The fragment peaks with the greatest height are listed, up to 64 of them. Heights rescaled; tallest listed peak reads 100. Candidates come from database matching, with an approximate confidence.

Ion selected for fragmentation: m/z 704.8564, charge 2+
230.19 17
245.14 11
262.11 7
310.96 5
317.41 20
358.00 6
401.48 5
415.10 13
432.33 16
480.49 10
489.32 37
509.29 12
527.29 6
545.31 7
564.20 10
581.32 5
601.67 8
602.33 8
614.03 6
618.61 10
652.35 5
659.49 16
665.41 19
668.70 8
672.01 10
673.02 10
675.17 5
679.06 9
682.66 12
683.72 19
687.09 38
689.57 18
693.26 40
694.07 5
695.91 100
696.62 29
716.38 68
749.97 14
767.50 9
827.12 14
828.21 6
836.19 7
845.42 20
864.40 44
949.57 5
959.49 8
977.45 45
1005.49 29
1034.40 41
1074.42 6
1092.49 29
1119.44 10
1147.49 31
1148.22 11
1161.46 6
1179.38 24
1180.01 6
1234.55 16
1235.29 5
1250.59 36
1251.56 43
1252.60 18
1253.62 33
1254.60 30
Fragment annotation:
695.91 precursor-H2O^2
716.38 y7
977.45 b7
864.40 b6
1034.40 b8
693.26 b4
1147.49 b9
1092.49 y10
1005.49 y9
845.42 y8
1234.55 b10
659.49 y6
432.33 y4
245.14 y2-NH3
564.20 b3
959.49 b7-H2O
262.11 y2
545.31 y5
1074.42 y10-H2O
527.29 y5-H2O
694.07 b4 M+1
675.17 b4-H2O
Candidate peptides: {"(tmt)-SSC(cam)EGNLGISR": 0.99}
Modifications: a TMT 6/10/11-plex tag on the N-terminus and carbamidomethylation on C3
Intensity explained: 48%
Bond coverage: 10 of 10
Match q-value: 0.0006
Source protein: PAS domain-containing serine/threonine-protein kinase (Pask, Q8CEE6)
Residues: 732-742
Precursor neutral mass: 1407.698 Da

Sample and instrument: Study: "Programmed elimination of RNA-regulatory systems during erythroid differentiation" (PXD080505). Species listed for the study: Homo sapiens and Mus musculus. Recorded for this sample: material: sorted blood reticulocytes; method: TMT multiplexed, SPS-MS3 with FAIMS; fraction: BPRP fraction 08. The sample was digested using trypsin. Fragmentation was done with CID. Low-resolution MS/MS; allow 0.5 m/z on fragment masses.